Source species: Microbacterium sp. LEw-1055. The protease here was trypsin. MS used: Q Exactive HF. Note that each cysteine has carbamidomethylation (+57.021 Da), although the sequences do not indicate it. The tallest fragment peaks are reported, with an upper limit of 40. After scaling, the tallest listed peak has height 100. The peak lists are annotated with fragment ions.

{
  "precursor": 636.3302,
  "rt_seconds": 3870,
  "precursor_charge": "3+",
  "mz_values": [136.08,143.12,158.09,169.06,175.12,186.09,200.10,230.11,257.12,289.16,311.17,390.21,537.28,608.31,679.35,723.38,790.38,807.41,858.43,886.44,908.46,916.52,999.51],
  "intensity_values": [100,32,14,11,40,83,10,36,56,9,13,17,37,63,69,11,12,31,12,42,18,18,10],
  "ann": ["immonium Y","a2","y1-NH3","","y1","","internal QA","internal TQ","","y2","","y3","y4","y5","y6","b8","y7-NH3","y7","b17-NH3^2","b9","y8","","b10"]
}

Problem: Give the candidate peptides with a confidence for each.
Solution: {"GILHTSGGYLTQAAFTNR": "secure, 99%"}

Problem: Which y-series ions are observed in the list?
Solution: y1, y2, y3, y4, y5, y6, y7 and y8.

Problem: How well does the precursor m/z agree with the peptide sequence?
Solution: Referenced to the computed m/z of 636.3305, the error is -0.5 ppm.

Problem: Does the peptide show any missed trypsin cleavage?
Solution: Zero missed sites.